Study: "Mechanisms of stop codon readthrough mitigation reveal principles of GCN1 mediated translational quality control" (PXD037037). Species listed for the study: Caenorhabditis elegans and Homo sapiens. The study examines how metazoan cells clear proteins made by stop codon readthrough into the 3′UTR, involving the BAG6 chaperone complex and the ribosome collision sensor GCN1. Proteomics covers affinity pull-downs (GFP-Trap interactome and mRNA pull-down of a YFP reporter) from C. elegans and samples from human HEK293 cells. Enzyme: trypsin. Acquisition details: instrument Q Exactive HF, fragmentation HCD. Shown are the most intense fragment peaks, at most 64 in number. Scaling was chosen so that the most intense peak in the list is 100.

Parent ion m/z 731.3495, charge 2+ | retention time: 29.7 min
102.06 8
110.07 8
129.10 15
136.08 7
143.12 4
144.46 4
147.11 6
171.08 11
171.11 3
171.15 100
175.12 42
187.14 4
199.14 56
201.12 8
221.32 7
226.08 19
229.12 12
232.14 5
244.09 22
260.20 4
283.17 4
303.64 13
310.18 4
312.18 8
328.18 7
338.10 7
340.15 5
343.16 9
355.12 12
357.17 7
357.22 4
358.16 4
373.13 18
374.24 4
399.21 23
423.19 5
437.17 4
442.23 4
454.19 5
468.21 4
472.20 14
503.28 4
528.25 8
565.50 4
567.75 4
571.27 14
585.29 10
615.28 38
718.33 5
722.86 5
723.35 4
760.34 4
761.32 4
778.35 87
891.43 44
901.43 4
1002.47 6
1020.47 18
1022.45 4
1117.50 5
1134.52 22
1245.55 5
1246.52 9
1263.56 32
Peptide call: VVENEIYSESHR (very strong, 99%)
Modified residues: none
Chemical formula: C62H96N18O23
Theoretical neutral mass: 1460.6896 Da
Explained intensity: 79%
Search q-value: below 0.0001
Species: Homo sapiens
Residues whose order the peaks leave open: none
Peak assignments: 175.12 (y1); 312.18 (y2); 399.21 (y3); 528.25 (y4); 615.28 (y5); 778.35 (y6); 891.43 (y7); 1020.47 (y8); 1134.52 (y9); 567.75 (y9++); 1263.56 (y10); 199.14 (b2); 328.18 (b3); 442.23 (b4); 571.27 (b5); 761.32 (y6-NH3); 1245.55 (y10-H2O); 1246.52 (y10-NH3); 310.18 (b3-H2O); 171.15 (a2); 201.12 (VE-CO internal); 226.08 (EN-H2O internal); 229.12 (VE internal); 244.09 (EN internal); 343.16 (VEN internal); 355.12 (ENE-H2O internal); 357.17 (NEI internal); 373.13 (ENE internal); 472.20 (VENE internal); 102.06 (immonium E); 110.07 (immonium H); 136.08 (immonium Y)